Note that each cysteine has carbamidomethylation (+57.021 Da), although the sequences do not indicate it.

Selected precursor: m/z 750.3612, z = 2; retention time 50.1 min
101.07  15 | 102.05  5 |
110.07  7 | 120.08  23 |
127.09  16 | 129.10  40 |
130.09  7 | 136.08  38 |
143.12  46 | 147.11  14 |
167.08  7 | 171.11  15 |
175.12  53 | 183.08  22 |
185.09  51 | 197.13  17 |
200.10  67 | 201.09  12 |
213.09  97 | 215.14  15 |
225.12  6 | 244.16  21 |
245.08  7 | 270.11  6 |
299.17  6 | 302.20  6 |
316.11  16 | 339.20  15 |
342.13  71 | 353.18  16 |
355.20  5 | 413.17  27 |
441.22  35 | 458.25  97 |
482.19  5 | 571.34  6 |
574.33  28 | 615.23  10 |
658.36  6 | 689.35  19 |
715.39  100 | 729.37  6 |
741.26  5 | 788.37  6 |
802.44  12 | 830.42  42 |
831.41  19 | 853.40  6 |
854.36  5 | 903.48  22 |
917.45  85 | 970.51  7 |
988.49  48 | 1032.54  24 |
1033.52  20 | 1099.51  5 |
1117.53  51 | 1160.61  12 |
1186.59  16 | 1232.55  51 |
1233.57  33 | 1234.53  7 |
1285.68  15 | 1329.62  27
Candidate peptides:
* AVPDEASDGSIPWR | secure, 99%
Modified residues: none
Monoisotopic mass: 1498.7052 Da
Error: +1.7 ppm
Backbone bonds with an ion: 10 of 13
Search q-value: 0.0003
Stretches of unproven order: A1-V2, G9-S10, P12-W13
Peak annotations: y1 175.12 | y3 458.25 | y4 571.34 | y6 715.39 | y7 830.42 | y8 917.45 | y9 988.49 | y10 1117.53 | y11 1232.55 | b2 171.11 | y3-17 441.22 | y10-18 1099.51 | a2 143.12 | EA-18 internal 183.08 | PD-28 internal 185.09 | VP internal 197.13 | EA internal 201.09 | PD internal 213.09 | DE internal 245.08 | DEA internal 316.11 | PDE internal 342.13 | GSIP internal 355.20 | PDEA internal 413.17 | immonium E 102.05

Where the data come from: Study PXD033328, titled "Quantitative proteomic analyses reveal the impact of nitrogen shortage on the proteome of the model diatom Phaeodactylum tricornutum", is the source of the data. The sample was obtained from Phaeodactylum tricornutum. Experimental condition: strain: Pt1 CCMP2561; material: cells; time: 7 days. The digesting enzyme was trypsin. Which instrument and fragmentation? Q Exactive HF and HCD.